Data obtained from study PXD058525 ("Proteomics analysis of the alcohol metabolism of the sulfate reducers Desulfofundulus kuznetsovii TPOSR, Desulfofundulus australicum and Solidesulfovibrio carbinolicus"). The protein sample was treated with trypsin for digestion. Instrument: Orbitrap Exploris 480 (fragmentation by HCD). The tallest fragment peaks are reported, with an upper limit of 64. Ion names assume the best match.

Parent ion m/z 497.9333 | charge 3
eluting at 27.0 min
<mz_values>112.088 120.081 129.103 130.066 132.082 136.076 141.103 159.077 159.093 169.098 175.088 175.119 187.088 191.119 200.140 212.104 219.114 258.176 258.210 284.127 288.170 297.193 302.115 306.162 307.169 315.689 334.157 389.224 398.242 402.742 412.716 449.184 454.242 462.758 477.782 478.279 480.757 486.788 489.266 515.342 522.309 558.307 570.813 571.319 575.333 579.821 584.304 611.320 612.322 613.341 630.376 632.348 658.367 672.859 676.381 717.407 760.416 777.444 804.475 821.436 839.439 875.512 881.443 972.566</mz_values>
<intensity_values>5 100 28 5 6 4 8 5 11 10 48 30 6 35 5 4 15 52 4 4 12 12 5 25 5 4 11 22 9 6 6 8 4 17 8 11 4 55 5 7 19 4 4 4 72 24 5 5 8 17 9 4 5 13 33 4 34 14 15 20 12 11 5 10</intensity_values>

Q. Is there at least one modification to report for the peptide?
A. No modifications to list.

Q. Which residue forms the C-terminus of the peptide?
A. That is arginine (R).

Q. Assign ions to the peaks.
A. 175.119 y1, 478.279 y4, 575.333 y5, 288.170 y5^2, 676.381 y6, 804.475 y7, 402.742 y7^2, 875.512 y8, 972.566 y9, 486.788 y9^2, 522.309 y10^2, 579.821 y11^2, 672.859 y12^2, 334.157 b2, 449.184 b3, 558.307 y5-NH3, 658.367 y6-H2O, 477.782 y9-H2O^2, 570.813 y11-H2O^2, 306.162 a2, 141.103 internal AP-CO, 169.098 internal AP, 200.140 internal AK, 284.127 internal DAP, 297.193 internal PAK, 302.115 internal WD, 398.242 internal PAKT, 112.088 Imm-R-NH3, 120.081 Imm-F, 159.093 Imm-W, 571.319 y11-H2O^2+i

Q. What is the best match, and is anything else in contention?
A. FWDAPAKTPGFVR 99%

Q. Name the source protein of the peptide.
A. Dihydroxyacetone kinase subunit DhaK (C3Y92_15460, A0A4P6HQT4, Solidesulfovibrio carbinolicus), residues 340 to 352.

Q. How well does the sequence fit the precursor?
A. The theoretical m/z is 497.9296, which gives an error of +7.4 ppm.

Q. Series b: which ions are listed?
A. b2 and b3.